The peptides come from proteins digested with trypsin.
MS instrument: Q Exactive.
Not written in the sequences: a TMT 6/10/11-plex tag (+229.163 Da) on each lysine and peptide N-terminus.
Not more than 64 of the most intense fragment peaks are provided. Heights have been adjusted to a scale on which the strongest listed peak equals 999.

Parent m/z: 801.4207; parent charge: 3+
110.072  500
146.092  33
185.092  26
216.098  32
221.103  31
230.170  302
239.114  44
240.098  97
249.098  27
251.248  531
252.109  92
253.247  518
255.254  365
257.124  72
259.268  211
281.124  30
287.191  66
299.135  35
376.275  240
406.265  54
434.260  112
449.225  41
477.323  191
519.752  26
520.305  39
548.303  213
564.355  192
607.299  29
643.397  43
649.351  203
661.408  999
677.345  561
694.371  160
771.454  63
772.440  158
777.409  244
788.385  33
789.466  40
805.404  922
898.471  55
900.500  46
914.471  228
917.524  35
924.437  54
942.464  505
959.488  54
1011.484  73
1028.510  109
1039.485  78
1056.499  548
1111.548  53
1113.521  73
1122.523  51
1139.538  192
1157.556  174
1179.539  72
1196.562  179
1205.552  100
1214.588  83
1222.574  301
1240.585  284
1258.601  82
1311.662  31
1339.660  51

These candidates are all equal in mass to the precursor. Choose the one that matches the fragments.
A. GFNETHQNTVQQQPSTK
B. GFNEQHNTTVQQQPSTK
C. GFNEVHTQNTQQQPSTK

Answer: B, GFNEQHNTTVQQQPSTK. b and y ions that find a matching peak: 12 for A, 15 for B and 10 for C.

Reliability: 99%
Ions assigned: 110.07 = immonium H; 185.09 = internal PS; 216.10 = internal NT; 230.17 = cleaved tag; 252.11 = internal HN; 257.12 = internal QQ; 287.19 = b1; 376.28 = y1; 406.27 = a2; 434.26 = b2; 477.32 = y2; 519.75 = b7-H2O++; 520.31 = a3; 548.30 = b3; 564.36 = y3; 643.40 = y4-H2O; 649.35 = a4; 661.41 = y4; 677.35 = b4; 771.45 = y5-H2O; 772.44 = y5-NH3; 777.41 = a5; 788.39 = b5-NH3; 789.47 = y5; 805.40 = b5; 900.50 = y6-NH3; 914.47 = a6; 917.52 = y6; 942.46 = b6; 1028.51 = a7; 1039.49 = b7-NH3; 1056.50 = b7; 1139.54 = b8-H2O; 1157.56 = b8; 1240.59 = b9-H2O; 1258.60 = b9; 1339.66 = b10-H2O